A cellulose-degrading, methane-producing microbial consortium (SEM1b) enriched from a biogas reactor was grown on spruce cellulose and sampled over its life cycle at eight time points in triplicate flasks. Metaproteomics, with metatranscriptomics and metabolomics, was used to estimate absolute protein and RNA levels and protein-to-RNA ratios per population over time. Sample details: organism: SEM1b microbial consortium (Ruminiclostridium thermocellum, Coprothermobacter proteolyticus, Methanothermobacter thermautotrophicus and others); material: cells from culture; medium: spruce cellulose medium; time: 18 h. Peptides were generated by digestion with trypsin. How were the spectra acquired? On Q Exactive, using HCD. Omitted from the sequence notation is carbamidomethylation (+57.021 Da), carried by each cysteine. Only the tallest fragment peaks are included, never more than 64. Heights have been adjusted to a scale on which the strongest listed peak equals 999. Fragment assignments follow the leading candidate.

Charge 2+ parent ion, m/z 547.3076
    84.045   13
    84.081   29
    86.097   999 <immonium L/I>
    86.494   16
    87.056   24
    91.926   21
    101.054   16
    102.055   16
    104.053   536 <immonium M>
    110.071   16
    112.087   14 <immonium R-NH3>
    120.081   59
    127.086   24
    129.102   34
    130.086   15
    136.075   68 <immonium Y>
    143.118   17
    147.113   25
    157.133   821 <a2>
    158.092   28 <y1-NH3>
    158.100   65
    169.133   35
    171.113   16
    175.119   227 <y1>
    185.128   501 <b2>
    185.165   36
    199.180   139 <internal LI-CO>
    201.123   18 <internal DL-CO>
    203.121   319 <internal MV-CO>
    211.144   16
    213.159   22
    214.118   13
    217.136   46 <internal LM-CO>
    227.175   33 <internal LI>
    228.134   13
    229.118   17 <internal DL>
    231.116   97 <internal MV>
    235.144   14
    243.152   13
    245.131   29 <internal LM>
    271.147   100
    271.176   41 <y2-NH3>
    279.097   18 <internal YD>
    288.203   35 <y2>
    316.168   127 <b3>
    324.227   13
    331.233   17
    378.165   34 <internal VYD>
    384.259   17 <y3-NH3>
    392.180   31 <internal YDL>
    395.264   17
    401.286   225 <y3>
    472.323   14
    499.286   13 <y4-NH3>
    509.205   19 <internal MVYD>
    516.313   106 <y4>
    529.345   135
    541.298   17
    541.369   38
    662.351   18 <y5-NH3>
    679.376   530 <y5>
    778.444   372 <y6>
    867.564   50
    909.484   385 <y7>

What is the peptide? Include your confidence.
ALMVYDLIR (confidence 0.99)